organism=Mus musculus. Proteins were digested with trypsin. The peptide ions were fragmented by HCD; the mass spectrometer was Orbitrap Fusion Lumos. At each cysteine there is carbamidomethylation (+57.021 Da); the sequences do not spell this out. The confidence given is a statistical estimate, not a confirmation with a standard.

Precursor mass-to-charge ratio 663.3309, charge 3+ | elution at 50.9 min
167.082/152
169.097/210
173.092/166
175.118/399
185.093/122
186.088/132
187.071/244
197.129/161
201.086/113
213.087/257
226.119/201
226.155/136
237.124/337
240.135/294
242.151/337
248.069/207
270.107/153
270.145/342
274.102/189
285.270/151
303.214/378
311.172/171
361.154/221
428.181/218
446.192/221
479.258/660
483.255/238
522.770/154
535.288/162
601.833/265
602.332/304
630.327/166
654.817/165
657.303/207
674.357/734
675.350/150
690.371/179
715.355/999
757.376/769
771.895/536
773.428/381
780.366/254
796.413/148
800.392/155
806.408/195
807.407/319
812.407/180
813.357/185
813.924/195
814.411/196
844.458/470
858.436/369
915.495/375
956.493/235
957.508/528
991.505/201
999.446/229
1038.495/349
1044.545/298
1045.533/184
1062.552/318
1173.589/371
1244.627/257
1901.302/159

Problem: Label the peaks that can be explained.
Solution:
175.118 y1 +R
303.214 y2 +K
674.357 y6
773.428 y7 +V
844.458 y8 +A
915.495 y9 +A
1044.545 y10 +E
522.770 y10^2
1173.589 y11 +E
1244.627 y12 +A
715.355 y14^2 +GQ
771.895 y15^2 +L
807.407 y16^2 +A
274.102 b3 +SGE
446.192 b5 +TA
428.181 b5-18
242.151 int. ALG

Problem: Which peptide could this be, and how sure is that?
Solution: SGETALGQAEEAAVGQADKR (0.99)

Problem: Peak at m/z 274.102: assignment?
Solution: Ion: b3. m/z: 274.102. Corresponds to the first 3 residues (SGE), charge 1+.